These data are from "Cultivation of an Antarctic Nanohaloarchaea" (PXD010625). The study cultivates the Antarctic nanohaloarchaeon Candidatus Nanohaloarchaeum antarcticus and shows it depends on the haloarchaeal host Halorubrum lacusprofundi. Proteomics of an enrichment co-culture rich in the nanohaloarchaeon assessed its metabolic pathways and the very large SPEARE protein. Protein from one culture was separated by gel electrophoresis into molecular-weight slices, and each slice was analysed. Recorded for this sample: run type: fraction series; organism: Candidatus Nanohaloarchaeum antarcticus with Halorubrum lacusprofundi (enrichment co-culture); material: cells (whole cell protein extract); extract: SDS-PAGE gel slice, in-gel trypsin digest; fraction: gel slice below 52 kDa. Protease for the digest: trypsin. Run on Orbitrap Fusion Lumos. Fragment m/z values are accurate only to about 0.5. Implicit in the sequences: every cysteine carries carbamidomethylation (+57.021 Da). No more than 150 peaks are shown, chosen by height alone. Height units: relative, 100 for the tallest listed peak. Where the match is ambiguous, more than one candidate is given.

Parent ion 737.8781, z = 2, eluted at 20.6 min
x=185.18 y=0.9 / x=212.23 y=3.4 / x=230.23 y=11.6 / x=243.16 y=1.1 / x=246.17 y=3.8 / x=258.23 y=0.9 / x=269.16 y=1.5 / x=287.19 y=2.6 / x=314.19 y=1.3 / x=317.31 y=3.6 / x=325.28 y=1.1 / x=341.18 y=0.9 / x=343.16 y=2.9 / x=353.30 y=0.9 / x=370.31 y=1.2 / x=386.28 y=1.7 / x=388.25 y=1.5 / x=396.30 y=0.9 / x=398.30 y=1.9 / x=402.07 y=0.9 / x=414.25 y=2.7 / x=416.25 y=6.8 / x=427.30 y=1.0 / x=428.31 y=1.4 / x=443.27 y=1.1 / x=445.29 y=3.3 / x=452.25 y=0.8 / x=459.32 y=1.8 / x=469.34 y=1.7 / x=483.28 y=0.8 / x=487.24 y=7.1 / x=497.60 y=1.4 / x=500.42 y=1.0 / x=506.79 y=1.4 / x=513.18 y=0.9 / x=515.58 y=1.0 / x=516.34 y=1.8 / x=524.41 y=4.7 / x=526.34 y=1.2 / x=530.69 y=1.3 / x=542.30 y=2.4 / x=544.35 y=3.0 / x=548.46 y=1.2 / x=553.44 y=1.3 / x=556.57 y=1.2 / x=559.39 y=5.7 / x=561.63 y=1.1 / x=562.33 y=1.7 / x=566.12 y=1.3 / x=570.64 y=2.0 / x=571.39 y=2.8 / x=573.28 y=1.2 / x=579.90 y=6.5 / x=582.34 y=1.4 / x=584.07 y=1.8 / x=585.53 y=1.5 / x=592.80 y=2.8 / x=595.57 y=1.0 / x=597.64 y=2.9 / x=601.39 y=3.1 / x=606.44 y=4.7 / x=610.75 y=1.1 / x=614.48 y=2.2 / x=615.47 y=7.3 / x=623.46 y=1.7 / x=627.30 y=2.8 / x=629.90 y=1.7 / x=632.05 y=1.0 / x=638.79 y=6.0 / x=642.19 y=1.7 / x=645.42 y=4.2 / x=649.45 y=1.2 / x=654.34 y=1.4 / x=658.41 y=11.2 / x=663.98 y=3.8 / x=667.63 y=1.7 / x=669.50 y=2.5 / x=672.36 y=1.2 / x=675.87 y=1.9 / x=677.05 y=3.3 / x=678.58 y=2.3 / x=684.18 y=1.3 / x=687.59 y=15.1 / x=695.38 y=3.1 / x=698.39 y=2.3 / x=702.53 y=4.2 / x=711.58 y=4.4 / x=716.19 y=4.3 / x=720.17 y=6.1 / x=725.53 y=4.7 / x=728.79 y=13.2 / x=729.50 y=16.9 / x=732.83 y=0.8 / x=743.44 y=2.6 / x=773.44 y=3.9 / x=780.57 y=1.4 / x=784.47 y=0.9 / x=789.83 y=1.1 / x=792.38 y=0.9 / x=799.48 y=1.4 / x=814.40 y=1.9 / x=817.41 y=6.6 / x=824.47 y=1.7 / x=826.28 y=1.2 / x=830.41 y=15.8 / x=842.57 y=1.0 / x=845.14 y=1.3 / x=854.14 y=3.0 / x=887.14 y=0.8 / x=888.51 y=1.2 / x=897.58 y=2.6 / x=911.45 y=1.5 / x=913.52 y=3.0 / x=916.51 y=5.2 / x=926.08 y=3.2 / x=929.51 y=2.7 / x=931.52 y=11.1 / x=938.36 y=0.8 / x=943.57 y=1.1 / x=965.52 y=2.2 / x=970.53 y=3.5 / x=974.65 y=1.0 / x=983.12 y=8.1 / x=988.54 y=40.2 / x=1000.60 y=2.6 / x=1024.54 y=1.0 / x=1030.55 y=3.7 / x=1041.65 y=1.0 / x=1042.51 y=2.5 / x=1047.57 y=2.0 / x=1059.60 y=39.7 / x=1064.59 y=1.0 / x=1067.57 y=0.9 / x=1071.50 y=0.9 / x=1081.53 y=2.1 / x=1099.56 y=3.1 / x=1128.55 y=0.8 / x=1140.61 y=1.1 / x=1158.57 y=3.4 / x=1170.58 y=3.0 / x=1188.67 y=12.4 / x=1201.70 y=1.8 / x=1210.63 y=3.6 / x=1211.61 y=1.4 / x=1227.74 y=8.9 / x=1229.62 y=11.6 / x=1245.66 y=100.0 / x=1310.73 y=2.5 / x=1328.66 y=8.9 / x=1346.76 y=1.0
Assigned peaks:
246.17: y2
317.31: y3
445.29: y4
559.39: y5
658.41: y6
773.44: y7
830.41: y8
931.52: y9
988.54: y10
1059.60: y11
1188.67: y12
1245.66: y13
687.59: y14(2+)
230.23: b2
287.19: b3
416.25: b4
487.24: b5
544.35: b6
645.42: b7
817.41: b9
916.51: b10
1030.55: b11
1158.57: b12
1229.62: b13
1328.66: b14
542.30: y5-17
913.52: y9-18
970.53: y10-18
1042.51: y11-17
1170.58: y12-18
212.23: b2-18
627.30: b7-18
1310.73: b14-18
728.79: precursor-18(2+)
Matches:
1) TKGEAGTGDVNQAVK - 99%
Modified residues: none; Monoisotopic mass: 1473.7423 Da; Precursor mass error: -0.5 ppm; Intensity explained: 60%; Precursor neutral mass: 1473.742 Da